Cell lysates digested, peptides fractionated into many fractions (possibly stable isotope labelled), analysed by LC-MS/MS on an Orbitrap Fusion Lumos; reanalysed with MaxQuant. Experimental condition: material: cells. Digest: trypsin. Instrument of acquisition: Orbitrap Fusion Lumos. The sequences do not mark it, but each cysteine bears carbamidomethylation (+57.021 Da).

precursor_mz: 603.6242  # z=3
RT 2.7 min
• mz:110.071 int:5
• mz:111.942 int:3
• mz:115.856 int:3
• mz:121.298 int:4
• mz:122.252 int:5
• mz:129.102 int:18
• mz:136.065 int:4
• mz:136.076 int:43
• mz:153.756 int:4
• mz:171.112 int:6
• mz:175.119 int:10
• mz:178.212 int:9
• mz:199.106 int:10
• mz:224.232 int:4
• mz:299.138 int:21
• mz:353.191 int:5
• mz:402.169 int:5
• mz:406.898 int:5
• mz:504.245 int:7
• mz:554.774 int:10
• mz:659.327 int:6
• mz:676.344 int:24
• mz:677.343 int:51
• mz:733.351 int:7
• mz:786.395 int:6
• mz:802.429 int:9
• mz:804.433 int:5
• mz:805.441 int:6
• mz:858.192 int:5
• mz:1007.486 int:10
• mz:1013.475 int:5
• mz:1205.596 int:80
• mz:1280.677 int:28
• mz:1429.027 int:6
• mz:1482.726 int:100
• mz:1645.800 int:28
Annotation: 175.119 [y1], 353.191 [y6^2], 802.429 [y7], 1280.677 [y11], 1482.726 [y13], 1645.800 [y14], 733.351 [y13-NH3^2], 299.138 [a2], 110.071 [immonium H], 136.076 [immonium Y]
Sequence: YYSDGQHRPPPAQHR
Probability correct: 90%
Modifications: none
Calculated monoisotopic mass: 1807.8503 Da
Error: +0.3 ppm
Bond coverage: 6 of 14
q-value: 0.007